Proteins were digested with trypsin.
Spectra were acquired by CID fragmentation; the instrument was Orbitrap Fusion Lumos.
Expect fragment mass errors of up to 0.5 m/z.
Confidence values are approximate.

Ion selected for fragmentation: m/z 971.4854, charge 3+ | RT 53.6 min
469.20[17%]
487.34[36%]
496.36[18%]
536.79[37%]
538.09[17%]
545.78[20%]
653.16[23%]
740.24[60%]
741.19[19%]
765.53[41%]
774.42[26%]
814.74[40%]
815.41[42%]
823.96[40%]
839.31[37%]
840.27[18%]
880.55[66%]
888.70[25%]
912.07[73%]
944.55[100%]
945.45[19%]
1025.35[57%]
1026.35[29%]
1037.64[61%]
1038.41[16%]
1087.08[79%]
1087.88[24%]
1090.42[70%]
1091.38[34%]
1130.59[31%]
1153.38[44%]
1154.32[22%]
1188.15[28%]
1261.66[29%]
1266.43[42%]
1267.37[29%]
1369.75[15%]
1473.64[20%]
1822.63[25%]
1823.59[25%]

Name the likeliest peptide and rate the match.
(+229.16)-SWSHYTVPAGMTVIQWVSDFSER (confident, 99%)

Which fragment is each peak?
496.36 b6^2 | 538.09 y4 | 545.78 b7^2 | 653.16 y5 | 740.24 y6 | 741.19 y6 13C | 765.53 b12-H2O^2 | 774.42 b12^2 | 823.96 b13^2 | 839.31 y7 | 840.27 y7 13C | 880.55 b14^2 | 912.07 y16^2 | 944.55 b15^2 | 1025.35 y8 | 1026.35 y8 13C | 1037.64 b16^2 | 1087.08 b17^2 | 1090.42 b7 | 1091.38 b7 13C | 1130.59 b18^2 | 1153.38 y9 | 1154.32 y9 13C | 1188.15 b19^2 | 1261.66 b20^2 | 1266.43 y10 | 1267.37 y10 13C | 1369.75 b22^2 | 1822.63 y16 | 1823.59 y16 13C

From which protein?
Cytoplasmic dynein 1 heavy chain 1 (DYNC1H1, Q14204), residues 4463 to 4485.

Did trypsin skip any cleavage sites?
No missed sites.